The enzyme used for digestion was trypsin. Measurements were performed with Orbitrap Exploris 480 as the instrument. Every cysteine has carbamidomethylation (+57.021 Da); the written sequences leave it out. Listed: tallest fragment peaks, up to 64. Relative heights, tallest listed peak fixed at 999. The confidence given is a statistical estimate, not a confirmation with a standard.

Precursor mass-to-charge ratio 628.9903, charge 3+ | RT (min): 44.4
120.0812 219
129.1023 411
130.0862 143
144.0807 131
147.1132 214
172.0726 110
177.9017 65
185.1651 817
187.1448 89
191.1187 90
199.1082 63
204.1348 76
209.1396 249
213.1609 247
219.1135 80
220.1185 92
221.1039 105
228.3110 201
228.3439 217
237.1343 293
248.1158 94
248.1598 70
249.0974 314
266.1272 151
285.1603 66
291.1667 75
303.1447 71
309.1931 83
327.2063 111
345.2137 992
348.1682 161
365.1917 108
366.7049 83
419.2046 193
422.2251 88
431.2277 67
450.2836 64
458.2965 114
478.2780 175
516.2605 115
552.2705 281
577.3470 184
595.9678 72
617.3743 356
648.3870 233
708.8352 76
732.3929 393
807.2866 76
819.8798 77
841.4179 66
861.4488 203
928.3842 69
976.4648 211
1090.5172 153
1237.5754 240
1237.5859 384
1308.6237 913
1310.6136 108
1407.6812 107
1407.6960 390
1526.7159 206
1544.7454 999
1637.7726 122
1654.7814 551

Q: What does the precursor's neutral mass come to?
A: 1883.949 Da, found by subtracting 1.00728 from the m/z and multiplying the difference by 3.

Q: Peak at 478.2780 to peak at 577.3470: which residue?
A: The two peaks differ by 99.0690; this matches valine (V), residue mass 99.0684.

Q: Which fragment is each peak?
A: y1 at 147.1132, y2 at 204.1348, y3 at 291.1667, y6 at 617.3743, y6++ at 309.1931, y7 at 732.3929, y7++ at 366.7049, y8 at 861.4488, y8++ at 431.2277, y9 at 976.4648, y10 at 1090.5172, y11 at 1237.5859, y12 at 1308.6237, y13 at 1407.6812, y14 at 1544.7454, y16+++ at 595.9678, b2 at 213.1609, b4 at 478.2780, b5 at 577.3470, b6 at 648.3870, b15++ at 841.4179, y1-H2O at 129.1023, y1-NH3 at 130.0862, y8-H2O++ at 422.2251, y15-H2O at 1654.7814, a2 at 185.1651, a4 at 450.2836, int(AF-CO) at 191.1187, int(HV-CO) at 209.1396, int(AF) at 219.1135, int(HV) at 237.1343, int(QH) at 266.1272, int(QHV) at 365.1917, Imm-F at 120.0812

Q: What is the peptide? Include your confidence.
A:
* VIQHVAFNDEDGRLSGK - 99%